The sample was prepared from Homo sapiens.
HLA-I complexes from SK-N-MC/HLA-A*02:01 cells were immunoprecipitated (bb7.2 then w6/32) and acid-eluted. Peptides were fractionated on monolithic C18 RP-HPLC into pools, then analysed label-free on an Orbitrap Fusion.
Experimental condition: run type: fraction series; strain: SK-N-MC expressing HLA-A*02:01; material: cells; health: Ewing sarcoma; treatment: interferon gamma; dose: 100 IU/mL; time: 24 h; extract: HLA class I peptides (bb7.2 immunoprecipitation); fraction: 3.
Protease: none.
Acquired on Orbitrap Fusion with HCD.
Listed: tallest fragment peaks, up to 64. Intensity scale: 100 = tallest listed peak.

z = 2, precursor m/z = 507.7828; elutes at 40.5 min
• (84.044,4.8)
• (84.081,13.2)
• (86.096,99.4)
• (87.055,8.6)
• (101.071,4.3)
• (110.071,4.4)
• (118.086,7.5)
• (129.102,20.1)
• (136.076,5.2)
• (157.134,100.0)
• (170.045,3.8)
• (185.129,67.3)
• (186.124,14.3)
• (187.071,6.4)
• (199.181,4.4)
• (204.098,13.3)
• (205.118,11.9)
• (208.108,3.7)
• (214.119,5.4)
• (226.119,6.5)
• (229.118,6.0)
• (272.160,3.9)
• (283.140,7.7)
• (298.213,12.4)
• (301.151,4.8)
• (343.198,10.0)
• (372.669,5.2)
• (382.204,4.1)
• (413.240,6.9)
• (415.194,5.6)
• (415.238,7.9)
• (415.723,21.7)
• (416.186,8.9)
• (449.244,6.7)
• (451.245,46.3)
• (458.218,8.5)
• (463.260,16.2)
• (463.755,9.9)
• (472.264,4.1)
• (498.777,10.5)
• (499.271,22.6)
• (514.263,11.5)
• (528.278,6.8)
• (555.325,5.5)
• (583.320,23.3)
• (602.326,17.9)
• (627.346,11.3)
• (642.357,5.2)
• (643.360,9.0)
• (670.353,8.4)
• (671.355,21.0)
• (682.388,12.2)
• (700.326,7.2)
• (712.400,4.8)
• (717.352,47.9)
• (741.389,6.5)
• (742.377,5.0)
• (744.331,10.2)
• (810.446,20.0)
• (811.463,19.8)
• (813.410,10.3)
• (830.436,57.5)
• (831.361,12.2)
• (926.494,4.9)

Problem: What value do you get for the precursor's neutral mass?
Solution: Mass (neutral) 1013.551 Da, computed as (m/z − 1.00728) × 2.

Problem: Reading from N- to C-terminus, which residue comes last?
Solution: It is alanine (A).

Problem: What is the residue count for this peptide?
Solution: Number of residues: 10.

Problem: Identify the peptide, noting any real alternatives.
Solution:
* ALLDGKNVNA, probability 99%

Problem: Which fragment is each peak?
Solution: 84.081 [imm. K-NH3]; 86.096 [imm. L/I]; 87.055 [imm. N]; 157.134 [a2]; 185.129 [b2]; 186.124 [internal GK]; 187.071 [y2-NH3]; 204.098 [y2]; 214.119 [internal NV]; 229.118 [internal LD]; 298.213 [b3]; 301.151 [internal DGK]; 413.240 [b4]; 415.194 [internal DGKN]; 415.723 [y8++]; 463.260 [b9++]; 463.755 [y9-NH3++]; 472.264 [y9++]; 498.777 [precursor-H2O++]; 499.271 [precursor-NH3++]; 528.278 [y5-NH3]; 602.326 [y6]; 700.326 [y7-NH3]; 712.400 [b7]; 717.352 [y7]; 811.463 [b8]; 813.410 [y8-NH3]; 830.436 [y8]; 926.494 [y9-NH3]

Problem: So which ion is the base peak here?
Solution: m/z 157.134 represents a2, namely the first 2 residues (AL), charge 1+, minus CO.

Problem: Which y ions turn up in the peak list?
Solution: y2, y6, y7, y8 and y9.

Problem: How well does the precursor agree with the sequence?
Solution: Theoretical m/z = 507.7826, thus error = +0.5 ppm.